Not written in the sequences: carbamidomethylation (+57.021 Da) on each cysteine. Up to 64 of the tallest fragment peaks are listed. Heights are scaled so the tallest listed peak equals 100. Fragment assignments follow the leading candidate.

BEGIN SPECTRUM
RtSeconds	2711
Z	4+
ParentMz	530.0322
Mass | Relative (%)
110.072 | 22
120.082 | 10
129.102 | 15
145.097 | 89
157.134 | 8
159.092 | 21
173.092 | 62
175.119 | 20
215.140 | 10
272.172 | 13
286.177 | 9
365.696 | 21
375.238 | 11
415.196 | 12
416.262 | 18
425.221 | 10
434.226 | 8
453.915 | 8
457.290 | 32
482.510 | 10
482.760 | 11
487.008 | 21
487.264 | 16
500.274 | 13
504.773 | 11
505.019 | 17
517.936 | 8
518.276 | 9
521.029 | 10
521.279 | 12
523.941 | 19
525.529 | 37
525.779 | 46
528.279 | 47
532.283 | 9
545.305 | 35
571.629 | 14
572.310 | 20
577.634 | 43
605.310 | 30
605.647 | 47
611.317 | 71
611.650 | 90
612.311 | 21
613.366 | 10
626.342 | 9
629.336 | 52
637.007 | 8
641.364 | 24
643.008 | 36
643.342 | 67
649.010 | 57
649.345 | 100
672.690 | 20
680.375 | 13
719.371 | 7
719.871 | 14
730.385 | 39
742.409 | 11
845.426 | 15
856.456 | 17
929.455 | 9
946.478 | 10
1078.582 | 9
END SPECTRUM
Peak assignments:
ion	m/z
y1 +R	175.119
y2 +P	272.172
y4 +GK	457.290
y5 +D	572.310
y6 +G	629.336
y7 +T	730.385
y7(2+)	365.696
y8(2+) +H	434.226
y13(2+)	719.371
y15(3+) +HR	577.634
y16(3+) +T	611.317
y17(3+) +L	649.010
y17(4+)	487.008
y18(3+) +A	672.690
y18(4+)	504.773
b2 +TA	173.092
b3 +L	286.177
b9(2+)	525.779
y6-NH3	612.311
y8-H2O(2+)	425.221
a2	145.097
p-H2O(4+)	525.529
internal LT	215.140
imm. H	110.072
imm. W	159.092
y18(4+) M+1	505.019
y16(3+) M+1	611.650
y17(3+) M+1	649.345
Candidate peptides: {"TALTHRPWSLSHTGDGKPR": "99%"}
Chemical formula: C92H145N31O27
Monoisotopic mass: 2116.0926 Da
Mass error: +3.3 ppm
Observed mass: 2116.100 Da
Order not fixed by the main ion series: H5-R6, P7-S9, L10-S11, G16-K17

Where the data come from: Species sampled: Homo sapiens. MS/MS fragmentation: HCD.